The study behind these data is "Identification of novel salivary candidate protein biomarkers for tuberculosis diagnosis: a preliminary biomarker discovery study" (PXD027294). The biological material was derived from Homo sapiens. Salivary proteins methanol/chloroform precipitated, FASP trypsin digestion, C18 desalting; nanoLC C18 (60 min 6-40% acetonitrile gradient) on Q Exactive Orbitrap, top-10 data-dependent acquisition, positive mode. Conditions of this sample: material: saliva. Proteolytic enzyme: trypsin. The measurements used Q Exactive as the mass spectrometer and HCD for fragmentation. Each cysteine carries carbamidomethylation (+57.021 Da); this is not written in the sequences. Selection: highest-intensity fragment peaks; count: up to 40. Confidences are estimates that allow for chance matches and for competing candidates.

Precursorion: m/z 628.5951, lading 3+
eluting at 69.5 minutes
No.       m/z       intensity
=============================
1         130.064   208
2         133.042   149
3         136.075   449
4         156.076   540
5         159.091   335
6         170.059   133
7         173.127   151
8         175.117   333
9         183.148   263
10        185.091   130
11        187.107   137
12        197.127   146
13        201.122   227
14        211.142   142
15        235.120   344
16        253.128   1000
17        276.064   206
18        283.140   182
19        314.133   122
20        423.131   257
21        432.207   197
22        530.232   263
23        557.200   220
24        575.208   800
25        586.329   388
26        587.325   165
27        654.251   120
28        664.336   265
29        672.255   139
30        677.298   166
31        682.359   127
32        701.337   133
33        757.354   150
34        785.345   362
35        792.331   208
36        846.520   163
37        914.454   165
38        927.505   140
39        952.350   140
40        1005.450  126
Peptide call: TPDTCPLFCDFYNPH [98%]
Modifications: only the fixed ones
Formula: C84H114N20O26S2
Monoisotopic mass: 1882.7655 Da
Mass error: -1.1 ppm
Explained intensity: 58%
Backbone bonds with an ion: 10 of 14
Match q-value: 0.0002
Protein match: Mucin-5B (MUC5B, Q9HC84)
Residues: 1147-1161
Taxon: Homo sapiens
Assigned peaks:
  156.076 y1 +H
  253.128 y2 +P
  530.232 y4 +YN
  677.298 y5 +F
  792.331 y6 +D
  952.350 y7 +C
  314.133 b3 +TPD
  575.208 b5 +TC
  672.255 b6 +P
  785.345 b7 +L
  557.200 b5-H2O
  654.251 b6-H2O
  757.354 a7
  183.148 int PL-CO
  211.142 int PL
  276.064 int CD
  423.131 int FCD
  133.042 C(cam) immonium
  136.075 Y immonium